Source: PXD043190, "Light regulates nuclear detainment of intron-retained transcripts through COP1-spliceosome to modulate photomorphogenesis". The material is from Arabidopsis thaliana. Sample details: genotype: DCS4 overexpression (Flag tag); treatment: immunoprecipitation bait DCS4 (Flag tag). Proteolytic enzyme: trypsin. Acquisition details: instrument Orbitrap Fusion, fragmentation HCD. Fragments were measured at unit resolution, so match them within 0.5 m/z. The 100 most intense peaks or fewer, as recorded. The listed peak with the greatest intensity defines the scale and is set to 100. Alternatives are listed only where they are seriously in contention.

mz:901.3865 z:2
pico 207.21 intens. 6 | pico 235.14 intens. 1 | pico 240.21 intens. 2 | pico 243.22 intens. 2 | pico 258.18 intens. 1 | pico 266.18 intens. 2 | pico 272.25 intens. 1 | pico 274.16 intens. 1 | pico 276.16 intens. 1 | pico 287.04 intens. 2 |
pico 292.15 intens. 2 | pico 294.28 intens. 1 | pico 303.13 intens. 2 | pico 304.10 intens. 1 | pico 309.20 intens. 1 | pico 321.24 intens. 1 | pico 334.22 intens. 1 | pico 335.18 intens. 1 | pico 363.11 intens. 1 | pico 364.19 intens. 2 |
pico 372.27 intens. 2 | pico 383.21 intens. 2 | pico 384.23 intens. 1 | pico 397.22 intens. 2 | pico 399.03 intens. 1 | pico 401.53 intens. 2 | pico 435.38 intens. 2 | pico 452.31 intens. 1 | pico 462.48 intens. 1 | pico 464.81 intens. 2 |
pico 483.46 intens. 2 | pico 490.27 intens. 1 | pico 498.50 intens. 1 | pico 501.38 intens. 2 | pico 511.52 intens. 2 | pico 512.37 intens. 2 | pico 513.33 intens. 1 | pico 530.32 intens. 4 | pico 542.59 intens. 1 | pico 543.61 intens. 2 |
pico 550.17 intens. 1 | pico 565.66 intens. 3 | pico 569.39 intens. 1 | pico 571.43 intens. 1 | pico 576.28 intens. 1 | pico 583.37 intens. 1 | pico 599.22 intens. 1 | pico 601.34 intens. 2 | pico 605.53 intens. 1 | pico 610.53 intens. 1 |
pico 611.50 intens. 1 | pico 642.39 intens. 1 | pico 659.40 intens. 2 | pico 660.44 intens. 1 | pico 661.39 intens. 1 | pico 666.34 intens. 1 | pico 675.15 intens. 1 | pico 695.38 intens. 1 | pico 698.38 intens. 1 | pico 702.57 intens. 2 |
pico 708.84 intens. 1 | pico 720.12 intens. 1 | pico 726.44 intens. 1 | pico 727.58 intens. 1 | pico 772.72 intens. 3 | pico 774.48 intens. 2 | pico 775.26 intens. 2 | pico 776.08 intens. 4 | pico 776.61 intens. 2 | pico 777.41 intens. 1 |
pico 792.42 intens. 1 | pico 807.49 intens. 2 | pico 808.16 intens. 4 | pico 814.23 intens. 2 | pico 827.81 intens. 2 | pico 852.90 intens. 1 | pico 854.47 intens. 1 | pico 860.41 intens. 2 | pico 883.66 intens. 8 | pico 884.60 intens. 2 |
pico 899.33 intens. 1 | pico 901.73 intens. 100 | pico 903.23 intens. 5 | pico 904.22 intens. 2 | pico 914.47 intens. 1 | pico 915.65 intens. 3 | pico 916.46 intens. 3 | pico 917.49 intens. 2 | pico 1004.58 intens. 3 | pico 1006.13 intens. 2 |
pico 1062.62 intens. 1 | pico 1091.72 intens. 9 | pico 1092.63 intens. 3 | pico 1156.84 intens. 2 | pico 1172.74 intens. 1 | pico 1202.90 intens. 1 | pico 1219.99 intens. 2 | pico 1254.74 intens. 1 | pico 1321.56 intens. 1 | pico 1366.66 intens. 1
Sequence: SFGGSFQSGSSNFDSYK
Conf.: near certain
Not ruled out: n/a
Modified residues: none
Formula: C79H108N20O29
Theoretical neutral mass: 1800.7591 Da
Precursor error: -0.4 ppm
Intensity explained: 13%
Bonds covered: 10 of 16
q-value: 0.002
Order not shown by the fragments: S1-F2, G9-S10, S11-N12, F13-D14, S15-K17
Fragment matches: 1091.72 -> y_10, 207.21 -> a_2, 1004.58 -> y_9, 1092.63 -> y_10 isotope, 397.22 -> y_3, 860.41 -> y_7, 659.40 -> y_5, 292.15 -> b_3, 235.14 -> b_2, 1366.66 -> y_12, 583.37 -> b_6, 727.58 -> y_13 2+, 610.53 -> y_11 2+, 321.24 -> a_4, 642.39 -> y_5-NH3, 274.16 -> b_3-H2O